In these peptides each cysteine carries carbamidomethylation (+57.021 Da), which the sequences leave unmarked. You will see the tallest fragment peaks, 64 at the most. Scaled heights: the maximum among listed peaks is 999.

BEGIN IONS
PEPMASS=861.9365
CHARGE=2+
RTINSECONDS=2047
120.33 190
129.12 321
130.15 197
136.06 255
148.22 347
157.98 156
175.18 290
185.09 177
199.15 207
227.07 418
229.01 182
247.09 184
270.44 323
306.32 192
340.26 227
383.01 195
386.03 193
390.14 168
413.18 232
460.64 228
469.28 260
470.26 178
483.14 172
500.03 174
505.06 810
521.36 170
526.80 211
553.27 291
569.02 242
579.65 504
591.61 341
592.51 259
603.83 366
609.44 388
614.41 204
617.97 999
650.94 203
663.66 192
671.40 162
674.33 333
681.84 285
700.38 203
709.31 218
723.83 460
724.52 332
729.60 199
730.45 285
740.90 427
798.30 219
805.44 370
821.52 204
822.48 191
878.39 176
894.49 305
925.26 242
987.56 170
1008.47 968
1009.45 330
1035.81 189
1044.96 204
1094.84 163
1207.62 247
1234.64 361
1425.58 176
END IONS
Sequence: LRHVTSAENPELEVE - confident
Modifications: none
Matched intensity: 27%
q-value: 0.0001
Protein match: Diol/glycerol dehydratase large subunit domain-containing protein (MSMEI_1510, I7FGK5)
Location: 556-570
Precursor neutral mass: 1721.858 Da
Residues whose order the peaks leave open: H3-E8
Labelled peaks: y(1) = 148.22 | y(2) = 247.09 | b(2) = 270.44 | b(3)-NH3 = 390.14 | b(9)^2 = 505.06 | b(10)^2 = 553.27 | b(12)^2 = 674.33 | y(14)^2 = 805.44 | b(8) = 894.49 | b(9) = 1008.47 | b(9) 13C = 1009.45 | b(11) = 1234.64

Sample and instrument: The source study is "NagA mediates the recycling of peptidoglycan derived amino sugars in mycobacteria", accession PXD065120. The sample was taken from Mycolicibacterium smegmatis. The sample: material: whole cells; medium: Middlebrook 7H9; time: mid-exponential phase (OD600 0.8); genotype: nagA deletion mutant. Proteolysis: trypsin. Measured on Orbitrap Fusion. The fragment scans are low resolution (about ±0.5 m/z).